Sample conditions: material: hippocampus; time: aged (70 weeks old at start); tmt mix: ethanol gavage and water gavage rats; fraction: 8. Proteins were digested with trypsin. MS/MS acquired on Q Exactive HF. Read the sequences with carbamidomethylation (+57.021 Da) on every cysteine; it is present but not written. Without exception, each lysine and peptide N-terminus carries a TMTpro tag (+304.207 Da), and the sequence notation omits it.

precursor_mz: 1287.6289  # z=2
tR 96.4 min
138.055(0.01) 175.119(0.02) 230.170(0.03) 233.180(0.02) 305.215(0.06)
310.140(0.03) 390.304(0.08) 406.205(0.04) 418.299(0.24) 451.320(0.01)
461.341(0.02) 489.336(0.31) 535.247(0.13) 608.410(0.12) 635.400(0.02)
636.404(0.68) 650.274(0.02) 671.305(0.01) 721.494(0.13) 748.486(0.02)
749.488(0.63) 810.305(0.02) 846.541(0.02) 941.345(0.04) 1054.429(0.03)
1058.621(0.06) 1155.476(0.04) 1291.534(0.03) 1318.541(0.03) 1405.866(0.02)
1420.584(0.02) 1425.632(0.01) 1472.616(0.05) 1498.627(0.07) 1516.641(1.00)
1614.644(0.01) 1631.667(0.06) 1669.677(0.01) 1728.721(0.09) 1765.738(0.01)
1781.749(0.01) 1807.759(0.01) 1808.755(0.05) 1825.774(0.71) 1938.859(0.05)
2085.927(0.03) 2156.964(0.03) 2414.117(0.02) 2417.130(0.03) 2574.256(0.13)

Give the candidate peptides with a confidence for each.
LAFLPPDPTYTLMCDESGSR
Chance of being right: 99%

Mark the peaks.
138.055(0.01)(?) 175.119(0.02)(y(1)) 230.170(0.03)(?) 233.180(0.02)(?) 305.215(0.06)(cleaved tag)
310.140(0.03)(internal PPD) 390.304(0.08)(a(1)) 406.205(0.04)(y(4)) 418.299(0.24)(b(1)) 451.320(0.01)(?)
461.341(0.02)(a(2)) 489.336(0.31)(b(2)) 535.247(0.13)(y(5)) 608.410(0.12)(a(3)) 635.400(0.02)(?)
636.404(0.68)(b(3)) 650.274(0.02)(y(6)) 671.305(0.01)(internal PPDPTY) 721.494(0.13)(a(4)) 748.486(0.02)(?)
749.488(0.63)(b(4)) 810.305(0.02)(y(7)) 846.541(0.02)(b(5)) 941.345(0.04)(y(8)) 1054.429(0.03)(y(9))
1058.621(0.06)(b(7)) 1155.476(0.04)(y(10)) 1291.534(0.03)(?) 1318.541(0.03)(y(11)) 1405.866(0.02)(?)
1420.584(0.02)(?) 1425.632(0.01)(?) 1472.616(0.05)(?) 1498.627(0.07)(y(13)-H2O) 1516.641(1.00)(y(13))
1614.644(0.01)(y(14)-NH3) 1631.667(0.06)(y(14)) 1669.677(0.01)(?) 1728.721(0.09)(y(15)) 1765.738(0.01)(?)
1781.749(0.01)(?) 1807.759(0.01)(y(16)-H2O) 1808.755(0.05)(y(16)-NH3) 1825.774(0.71)(y(16)) 1938.859(0.05)(y(17))
2085.927(0.03)(y(18)) 2156.964(0.03)(y(19)) 2414.117(0.02)(?) 2417.130(0.03)(?) 2574.256(0.13)(parent)

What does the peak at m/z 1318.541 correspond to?
m/z 1318.541 corresponds to y(11), i.e. the last 11 residues (YTLMCDESGSR), charge 1+.

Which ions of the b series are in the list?
b1, b2, b3, b4, b5 and b7.